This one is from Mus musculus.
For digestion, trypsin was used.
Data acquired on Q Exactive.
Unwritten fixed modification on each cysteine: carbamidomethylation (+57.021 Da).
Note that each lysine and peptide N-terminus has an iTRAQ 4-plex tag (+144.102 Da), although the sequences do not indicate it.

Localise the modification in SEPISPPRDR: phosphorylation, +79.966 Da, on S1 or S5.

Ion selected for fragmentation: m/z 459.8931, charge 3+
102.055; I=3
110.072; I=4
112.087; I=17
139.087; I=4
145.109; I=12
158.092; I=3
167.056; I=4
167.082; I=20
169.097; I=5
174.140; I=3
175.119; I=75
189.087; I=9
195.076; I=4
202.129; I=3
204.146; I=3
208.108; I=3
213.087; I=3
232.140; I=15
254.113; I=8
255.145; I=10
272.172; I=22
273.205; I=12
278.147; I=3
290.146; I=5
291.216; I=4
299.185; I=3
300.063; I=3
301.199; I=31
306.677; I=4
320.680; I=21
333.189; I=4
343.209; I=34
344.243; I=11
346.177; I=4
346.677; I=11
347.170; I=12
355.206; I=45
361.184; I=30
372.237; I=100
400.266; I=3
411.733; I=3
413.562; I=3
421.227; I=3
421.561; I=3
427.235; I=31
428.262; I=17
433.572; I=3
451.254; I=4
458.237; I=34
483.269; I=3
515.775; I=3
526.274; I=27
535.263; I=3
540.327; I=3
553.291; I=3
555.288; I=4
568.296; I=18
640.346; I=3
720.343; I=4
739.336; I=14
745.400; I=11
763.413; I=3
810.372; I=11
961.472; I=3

Modification at S5 explains b1 at 232.140, b2 at 361.184 and b3 at 458.237; modification at S1 does not. The site turns out to be S5: SEPIS[+79.9663]PPRDR.

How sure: firm
Peak labels: 102.055 -> imm(E); 112.087 -> imm(R-NH3); 145.109 -> whole tag; 158.092 -> y1-NH3; 175.119 -> y1; 204.146 -> a1; 232.140 -> b1; 290.146 -> y2; 320.680 -> y5 2+; 333.189 -> a2; 361.184 -> b2; 411.733 -> y7-H3PO4 2+; 427.235 -> parent-H3PO4 3+; 458.237 -> b3; 526.274 -> y4-NH3; 553.291 -> b9-H3PO4 2+